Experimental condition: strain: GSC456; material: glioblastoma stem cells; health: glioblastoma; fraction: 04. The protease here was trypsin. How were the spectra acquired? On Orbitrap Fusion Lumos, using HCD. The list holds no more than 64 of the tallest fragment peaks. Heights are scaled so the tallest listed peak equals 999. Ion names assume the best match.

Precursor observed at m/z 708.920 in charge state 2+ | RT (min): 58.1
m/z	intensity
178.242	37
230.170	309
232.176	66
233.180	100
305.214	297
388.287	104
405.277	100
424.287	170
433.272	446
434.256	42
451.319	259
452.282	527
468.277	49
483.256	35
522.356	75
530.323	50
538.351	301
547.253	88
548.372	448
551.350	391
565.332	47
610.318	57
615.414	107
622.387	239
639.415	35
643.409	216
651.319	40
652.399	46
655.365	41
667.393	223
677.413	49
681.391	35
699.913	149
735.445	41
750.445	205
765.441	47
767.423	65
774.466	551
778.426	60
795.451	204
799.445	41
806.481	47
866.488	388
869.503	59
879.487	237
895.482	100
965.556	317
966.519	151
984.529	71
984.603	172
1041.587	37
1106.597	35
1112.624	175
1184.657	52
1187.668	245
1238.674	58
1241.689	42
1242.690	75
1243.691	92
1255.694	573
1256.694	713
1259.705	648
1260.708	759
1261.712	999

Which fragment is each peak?
451.32 = y1 +K(tmtpro), 538.35 = y2 +S, 667.39 = y3 +E, 795.45 = y4 +Q, 866.49 = y5 +A, 965.56 = y6 +V, 452.28 = b1 +(tmtpro)-F, 551.35 = b2 +V, 622.39 = b3 +A, 750.45 = b4 +Q, 879.49 = b5 +E, 966.52 = b6 +S, 778.43 = y4-NH3, 424.29 = a1, 699.91 = prec-H2O++, 305.21 = cleaved tag

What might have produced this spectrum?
{"(tmtpro)-FVAQESK(tmtpro)": 0.99}
Apparently also in the isolation window: (tmtpro)-TFVDQYGQR/2 at m/z 709.37, with 651.32 = y5, 652.40 = b3, 767.42 = b4, 895.48 = b5